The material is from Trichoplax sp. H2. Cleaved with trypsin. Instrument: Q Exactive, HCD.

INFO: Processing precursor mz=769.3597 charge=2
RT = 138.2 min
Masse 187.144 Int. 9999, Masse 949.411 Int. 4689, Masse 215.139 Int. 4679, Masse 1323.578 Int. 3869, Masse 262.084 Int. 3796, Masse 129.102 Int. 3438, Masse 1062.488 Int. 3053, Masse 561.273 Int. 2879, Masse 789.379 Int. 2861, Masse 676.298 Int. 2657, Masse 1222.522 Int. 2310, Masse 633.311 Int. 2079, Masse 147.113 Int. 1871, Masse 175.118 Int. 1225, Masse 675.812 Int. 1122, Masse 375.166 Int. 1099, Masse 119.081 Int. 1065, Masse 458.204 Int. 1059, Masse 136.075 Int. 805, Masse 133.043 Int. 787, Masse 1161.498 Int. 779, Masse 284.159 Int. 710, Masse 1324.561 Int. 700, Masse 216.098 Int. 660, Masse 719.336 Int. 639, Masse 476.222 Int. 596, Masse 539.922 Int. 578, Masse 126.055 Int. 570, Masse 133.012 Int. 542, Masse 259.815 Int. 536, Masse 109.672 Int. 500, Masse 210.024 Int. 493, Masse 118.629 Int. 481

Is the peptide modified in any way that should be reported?
Yes; carbamidomethylation on C4 and carbamidomethylation on C6.

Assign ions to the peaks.
ion	m/z
a2	187.144
y8	949.411
b2	215.139
y11	1323.578
int(TC(+57.02))	262.084
y9	1062.488
y5	561.273
y7	789.379
y6	676.298
y10	1222.522
y1	175.118
int(ITC(+57.02))	375.166
b4-H2O	458.204
imm(C(cam))	133.043
b10-NH3	1161.498
b4	476.222

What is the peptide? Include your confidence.
1. TITC(+57.02)LC(+57.02)LDNSGQR 99%

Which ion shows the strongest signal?
m/z 187.144 represents a2, namely the first 2 residues (TI), charge 1+, minus CO.

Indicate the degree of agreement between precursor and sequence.
The calculated m/z comes out at 769.3585, for an error of +1.5 ppm.